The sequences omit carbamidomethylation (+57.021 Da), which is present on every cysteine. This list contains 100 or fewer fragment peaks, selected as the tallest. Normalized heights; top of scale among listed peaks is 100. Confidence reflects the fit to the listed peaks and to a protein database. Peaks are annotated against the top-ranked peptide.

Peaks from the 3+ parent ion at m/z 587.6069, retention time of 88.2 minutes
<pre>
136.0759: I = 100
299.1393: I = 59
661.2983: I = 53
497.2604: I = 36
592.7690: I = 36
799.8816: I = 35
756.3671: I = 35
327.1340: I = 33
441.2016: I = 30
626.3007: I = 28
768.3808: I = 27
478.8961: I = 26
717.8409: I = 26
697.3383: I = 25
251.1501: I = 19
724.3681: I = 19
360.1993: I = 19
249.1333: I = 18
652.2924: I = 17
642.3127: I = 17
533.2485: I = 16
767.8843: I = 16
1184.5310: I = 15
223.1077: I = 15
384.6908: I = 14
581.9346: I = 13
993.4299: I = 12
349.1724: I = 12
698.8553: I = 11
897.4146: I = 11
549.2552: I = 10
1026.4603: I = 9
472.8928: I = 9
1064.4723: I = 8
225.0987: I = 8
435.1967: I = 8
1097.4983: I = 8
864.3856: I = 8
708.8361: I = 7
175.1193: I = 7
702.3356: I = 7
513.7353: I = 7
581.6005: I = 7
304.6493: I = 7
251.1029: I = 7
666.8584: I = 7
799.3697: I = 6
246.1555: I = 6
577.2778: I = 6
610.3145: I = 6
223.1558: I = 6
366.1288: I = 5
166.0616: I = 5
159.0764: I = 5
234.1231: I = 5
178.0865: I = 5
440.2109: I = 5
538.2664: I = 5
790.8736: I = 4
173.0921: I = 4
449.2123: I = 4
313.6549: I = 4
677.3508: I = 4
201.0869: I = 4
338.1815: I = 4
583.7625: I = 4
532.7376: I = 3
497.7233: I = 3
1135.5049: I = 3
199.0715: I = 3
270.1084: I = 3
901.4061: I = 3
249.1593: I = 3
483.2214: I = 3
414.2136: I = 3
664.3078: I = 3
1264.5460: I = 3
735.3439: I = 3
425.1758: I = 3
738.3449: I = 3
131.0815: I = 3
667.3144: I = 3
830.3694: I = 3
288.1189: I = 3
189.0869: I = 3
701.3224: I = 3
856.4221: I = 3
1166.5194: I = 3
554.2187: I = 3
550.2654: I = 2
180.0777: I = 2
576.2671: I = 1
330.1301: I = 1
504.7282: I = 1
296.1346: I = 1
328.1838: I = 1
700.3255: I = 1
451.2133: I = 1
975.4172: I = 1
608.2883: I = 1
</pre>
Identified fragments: internal SA-CO (131.0815) | immonium Y (136.0759) | internal SA (159.0764) | internal AE-CO (173.0921) | y1 (175.1193) | internal AE (201.0869) | internal LH-CO (223.1558) | internal HS (225.0987) | y2 (246.1555) | y4 2+ (249.1333) | internal LH (251.1501) | internal SAE-H2O (270.1084) | internal SAE (288.1189) | internal HSA (296.1346) | a2 (299.1393) | y5-H2O 2+ (304.6493) | y5 2+ (313.6549) | b2 (327.1340) | internal AEE (330.1301) | internal LHS (338.1815) | y6 2+ (349.1724) | y3 (360.1993) | y7 2+ (384.6908) | internal YLH (414.2136) | internal HSAE (425.1758) | y12 3+ (441.2016) | y8 2+ (449.2123) | y13 3+ (478.8961) | y4 (497.2604) | y9-H2O 2+ (504.7282) | y9 2+ (513.7353) | b9 2+ (532.7376) | y14 3+ (533.2485) | y10 2+ (549.2552) | b4 (577.2778) | precursor-H2O 3+ (581.6005) | precursor-NH3 3+ (581.9346) | y11-H2O 2+ (583.7625) | y11 2+ (592.7690) | y5-H2O (608.2883) | y5 (626.3007) | y12-H2O 2+ (652.2924) | y12 2+ (661.2983) | b5 (664.3078) | y6 (697.3383) | y13-H2O 2+ (708.8361) | y13 2+ (717.8409) | b6 (735.3439) | y7 (768.3808) | y14 2+ (799.3697) | b7 (864.3856) | y8 (897.4146) | b8-H2O (975.4172) | b8 (993.4299) | y9 (1026.4603) | b9 (1064.4723) | y10 (1097.4983) | b10 (1135.5049) | y11-H2O (1166.5194) | y11 (1184.5310) | b11 (1264.5460)
Suggested sequence: YYLHSAEEAAEHNAR (0.99)
Theoretical neutral mass: 1759.7914 Da
Share of listed intensity explained: 75%
Order not shown by the fragments: none

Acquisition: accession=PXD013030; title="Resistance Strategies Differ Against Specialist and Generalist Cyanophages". Sample details: organism: Synechococcus; treatment: cyanophage infection. Peptides were produced with trypsin as the protease. Instrument: Q Exactive (fragmentation by HCD).